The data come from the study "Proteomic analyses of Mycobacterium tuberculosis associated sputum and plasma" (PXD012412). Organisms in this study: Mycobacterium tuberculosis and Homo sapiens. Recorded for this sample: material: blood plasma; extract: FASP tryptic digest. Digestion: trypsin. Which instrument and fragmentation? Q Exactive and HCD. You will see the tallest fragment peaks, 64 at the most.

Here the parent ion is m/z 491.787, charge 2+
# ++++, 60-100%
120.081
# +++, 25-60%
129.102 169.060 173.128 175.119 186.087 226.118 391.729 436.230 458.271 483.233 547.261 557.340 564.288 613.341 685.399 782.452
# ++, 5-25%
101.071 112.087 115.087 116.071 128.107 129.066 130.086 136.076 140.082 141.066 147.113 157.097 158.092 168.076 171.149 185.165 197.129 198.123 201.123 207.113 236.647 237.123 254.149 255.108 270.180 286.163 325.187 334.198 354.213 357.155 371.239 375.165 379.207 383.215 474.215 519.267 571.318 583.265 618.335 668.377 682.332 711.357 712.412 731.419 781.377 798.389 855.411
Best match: SIPQVSPVR, probability 99%
PTMs: none
Protein's organism: Homo sapiens
Labelled peaks: 175.119 y1, 371.239 y3, 458.271 y4, 557.340 y5, 685.399 y6, 782.452 y7, 391.729 y7²⁺, 201.123 b2, 158.092 y1-NH3, 354.213 y3-NH3, 668.377 y6-NH3, 334.198 y6-H2O²⁺, 383.215 y7-NH3²⁺, 173.128 a2, 270.180 a3, 325.187 int(PQV), 101.071 imm. Q, 112.087 imm. R-NH3
Probable second peptide in the scan: QGSFQGGFR, charge 2, m/z 492.24; its peaks: 186.087 b2, 379.207 y3, 436.230 y4, 564.288 y5, 711.357 y6, 798.389 y7, 855.411 y8